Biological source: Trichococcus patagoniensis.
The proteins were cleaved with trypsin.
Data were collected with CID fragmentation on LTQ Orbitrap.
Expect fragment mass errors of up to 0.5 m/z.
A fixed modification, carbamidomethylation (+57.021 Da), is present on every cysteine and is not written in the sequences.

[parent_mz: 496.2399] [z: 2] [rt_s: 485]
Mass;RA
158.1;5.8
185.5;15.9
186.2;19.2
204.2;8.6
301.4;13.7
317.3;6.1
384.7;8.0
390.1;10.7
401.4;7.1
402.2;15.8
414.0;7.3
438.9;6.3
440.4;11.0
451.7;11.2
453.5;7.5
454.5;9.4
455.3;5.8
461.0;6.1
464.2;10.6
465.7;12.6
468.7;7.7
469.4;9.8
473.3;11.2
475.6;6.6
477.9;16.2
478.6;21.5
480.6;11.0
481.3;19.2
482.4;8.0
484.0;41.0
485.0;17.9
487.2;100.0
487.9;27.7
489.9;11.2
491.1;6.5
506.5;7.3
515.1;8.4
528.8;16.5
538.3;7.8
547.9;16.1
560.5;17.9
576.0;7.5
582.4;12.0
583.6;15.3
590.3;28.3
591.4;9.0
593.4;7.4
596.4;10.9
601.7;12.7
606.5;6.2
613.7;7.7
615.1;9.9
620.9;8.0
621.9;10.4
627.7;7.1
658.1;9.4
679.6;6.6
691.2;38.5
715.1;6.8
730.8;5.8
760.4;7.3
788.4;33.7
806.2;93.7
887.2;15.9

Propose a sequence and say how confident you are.
NADTVTADGK
Probability: 99%
Alternative assignments: n/a

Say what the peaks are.
158.1: a2+; 186.2: b2+ or y2-H2O+; 204.2: y2+; 390.1: y4+; 402.2: b4+; 473.3: y5-H2O+ or a5+; 487.2: parent-H2O++; 590.3: y6+; 591.4: y6+ 13C; 691.2: y7+; 760.4: a8+; 788.4: b8+; 806.2: y8+

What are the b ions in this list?
b4 and b8.